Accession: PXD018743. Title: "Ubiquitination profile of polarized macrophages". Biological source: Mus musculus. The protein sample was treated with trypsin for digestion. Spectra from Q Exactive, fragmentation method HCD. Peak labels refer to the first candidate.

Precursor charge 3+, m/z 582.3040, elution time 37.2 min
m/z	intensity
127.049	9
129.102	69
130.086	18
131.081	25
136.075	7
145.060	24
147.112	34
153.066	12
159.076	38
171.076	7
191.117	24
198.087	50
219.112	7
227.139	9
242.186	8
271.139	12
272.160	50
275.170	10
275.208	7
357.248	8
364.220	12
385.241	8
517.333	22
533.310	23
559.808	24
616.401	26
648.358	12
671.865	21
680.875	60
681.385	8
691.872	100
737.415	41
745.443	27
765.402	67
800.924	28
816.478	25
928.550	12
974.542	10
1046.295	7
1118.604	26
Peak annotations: 147.112 is y1 +K, 275.170 is y2 +Q, 928.550 is y7, 533.310 is y8++ +H, 648.358 is y10++ +TE, 691.872 is y11++ +S, 765.402 is y12++ +F, 800.924 is y13++ +A, 145.060 is b2 +GS, 129.102 is y1-H2O, 130.086 is y1-NH3, 127.049 is b2-H2O, 198.087 is b3-H2O
Proposed sequence: GSAFSTEHGK(gg)LQLQK
Probability correct: 0.99
Modified residues: a diglycine remnant of ubiquitin on K10; Calculated monoisotopic mass: 1743.8904 Da; Mass error: -0.1 ppm; Intensity explained: 46%; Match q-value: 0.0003; Measured neutral mass: 1743.890 Da